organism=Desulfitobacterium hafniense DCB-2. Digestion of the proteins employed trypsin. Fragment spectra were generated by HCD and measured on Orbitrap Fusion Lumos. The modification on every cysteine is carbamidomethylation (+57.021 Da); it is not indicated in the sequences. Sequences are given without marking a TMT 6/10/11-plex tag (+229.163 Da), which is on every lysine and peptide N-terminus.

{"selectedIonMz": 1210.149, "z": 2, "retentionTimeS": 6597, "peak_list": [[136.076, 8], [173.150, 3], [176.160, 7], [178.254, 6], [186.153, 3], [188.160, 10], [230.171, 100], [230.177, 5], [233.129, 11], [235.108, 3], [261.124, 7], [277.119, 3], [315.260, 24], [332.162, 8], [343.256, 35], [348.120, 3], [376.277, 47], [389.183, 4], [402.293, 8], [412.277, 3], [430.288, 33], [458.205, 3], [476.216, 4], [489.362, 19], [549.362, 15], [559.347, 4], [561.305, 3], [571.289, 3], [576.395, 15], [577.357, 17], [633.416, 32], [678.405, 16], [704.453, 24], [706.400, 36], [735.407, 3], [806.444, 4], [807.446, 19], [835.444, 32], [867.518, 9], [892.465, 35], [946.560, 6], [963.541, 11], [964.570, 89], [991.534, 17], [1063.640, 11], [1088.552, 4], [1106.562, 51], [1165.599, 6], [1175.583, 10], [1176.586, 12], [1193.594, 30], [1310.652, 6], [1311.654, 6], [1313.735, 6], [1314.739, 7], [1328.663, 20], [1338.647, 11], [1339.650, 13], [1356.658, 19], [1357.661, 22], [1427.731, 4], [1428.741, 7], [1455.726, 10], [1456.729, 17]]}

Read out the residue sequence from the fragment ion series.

With m/z 1210.149 and charge 2+, the precursor has a neutral mass of 2418.283 Da.

y series (read from the C-terminus; start 19.018, water plus a proton):
y1 376.277: +357.259 = K(+229.16)
y2 489.362: +113.085 = L/I
y3 576.395: +87.033 = S
y4 633.416: +57.021 = G
y5 704.453: +71.037 = A
y6 867.518: +163.065 = Y
y7 964.570: +97.052 = P
y8 1063.640: +99.070 = V
y10 1313.735: +250.095 = a gap that may be S + Y (this step gives no order)
Subtract the last y ion from the whole peptide (MH+): 1105.56 = a gap of unknown composition

From a start of one proton (1.007), the b ions read from the N-terminal end:
b1 343.256: +342.249 = L/I with the terminal +229.16
b2 430.288: +87.032 = S
b3 577.357: +147.069 = F
b4 706.400: +129.043 = E
b5 835.444: +129.044 = E
b6 892.465: +57.021 = G
b7 991.534: +99.069 = V
b8 1106.562: +115.028 = D
b9 1193.594: +87.032 = S
b10 1356.658: +163.064 = Y
b11 1455.726: +99.068 = V

Matched to LSFEEGVDSYVPYAGSLK, 2418.272 Da calc. Note that the steps do not separate L from I.

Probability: 0.99
Fragment assignments: 136.076 [immonium Y]; 230.171 [tag ion]; 233.129 [PY-CO internal]; 235.108 [SF internal]; 261.124 [PY internal]; 277.119 [FE internal]; 315.260 [a1]; 332.162 [PYA internal]; 343.256 [b1]; 376.277 [y1]; 389.183 [PYAG internal]; 402.293 [a2]; 412.277 [b2-H2O]; 430.288 [b2]; 476.216 [PYAGS internal]; 489.362 [y2]; 549.362 [a3]; 559.347 [b3-H2O]; 576.395 [y3]; 577.357 [b3]; 633.416 [y4]; 678.405 [a4]; 704.453 [y5]; 706.400 [b4]; 807.446 [a5]; 835.444 [b5]; 867.518 [y6]; 892.465 [b6]; 946.560 [y7-H2O]; 963.541 [a7]; 964.570 [y7]; 991.534 [b7]; 1063.640 [y8]; 1088.552 [b8-H2O]; 1106.562 [b8]; 1165.599 [a9]; 1175.583 [b9-H2O]; 1176.586 [b9-H2O 13C]; 1193.594 [b9]; 1313.735 [y10]; 1314.739 [y10 13C]; 1328.663 [a10]; 1338.647 [b10-H2O]; 1339.650 [b10-H2O 13C]; 1356.658 [b10]; 1357.661 [b10 13C]; 1427.731 [a11]; 1428.741 [a11 13C]; 1455.726 [b11]; 1456.729 [b11 13C]